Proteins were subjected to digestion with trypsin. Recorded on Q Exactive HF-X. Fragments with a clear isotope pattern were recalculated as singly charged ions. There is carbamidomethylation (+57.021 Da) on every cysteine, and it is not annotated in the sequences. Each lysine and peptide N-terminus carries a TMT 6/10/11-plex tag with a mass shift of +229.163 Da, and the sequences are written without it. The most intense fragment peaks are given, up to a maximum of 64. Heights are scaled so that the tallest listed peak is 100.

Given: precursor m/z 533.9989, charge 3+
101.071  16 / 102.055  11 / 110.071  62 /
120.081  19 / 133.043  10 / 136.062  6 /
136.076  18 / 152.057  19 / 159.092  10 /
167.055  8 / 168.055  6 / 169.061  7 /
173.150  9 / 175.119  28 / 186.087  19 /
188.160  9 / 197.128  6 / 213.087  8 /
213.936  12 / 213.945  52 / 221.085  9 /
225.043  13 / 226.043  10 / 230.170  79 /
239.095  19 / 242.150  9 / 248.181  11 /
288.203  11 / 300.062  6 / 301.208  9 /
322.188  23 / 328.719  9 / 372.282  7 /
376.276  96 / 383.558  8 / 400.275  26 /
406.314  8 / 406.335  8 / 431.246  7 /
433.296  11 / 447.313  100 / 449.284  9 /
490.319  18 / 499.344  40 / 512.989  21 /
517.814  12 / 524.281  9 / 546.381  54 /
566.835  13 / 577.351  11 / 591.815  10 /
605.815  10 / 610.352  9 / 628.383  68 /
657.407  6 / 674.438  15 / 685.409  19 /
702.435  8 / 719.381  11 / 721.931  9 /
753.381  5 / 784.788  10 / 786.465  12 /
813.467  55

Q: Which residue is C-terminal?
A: K, lysine.

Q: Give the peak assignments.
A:
* 101.07 = Imm-Q
* 102.06 = Imm-E
* 230.17 = cleaved tag
* 301.21 = b1
* 372.28 = a2
* 376.28 = y1
* 400.28 = b2
* 447.31 = y2
* 499.34 = b3
* 546.38 = y3
* 628.38 = b4
* 657.41 = y4-NH3
* 674.44 = y4
* 685.41 = b5
* 813.47 = b6

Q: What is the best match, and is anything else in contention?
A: AVVEGQLQVAK (confident)

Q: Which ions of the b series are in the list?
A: b1, b2, b3, b4, b5 and b6.

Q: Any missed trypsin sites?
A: None were missed.

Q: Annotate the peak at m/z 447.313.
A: m/z 447.313 is identified as y2, representing the last 2 residues (AK), charge 1+.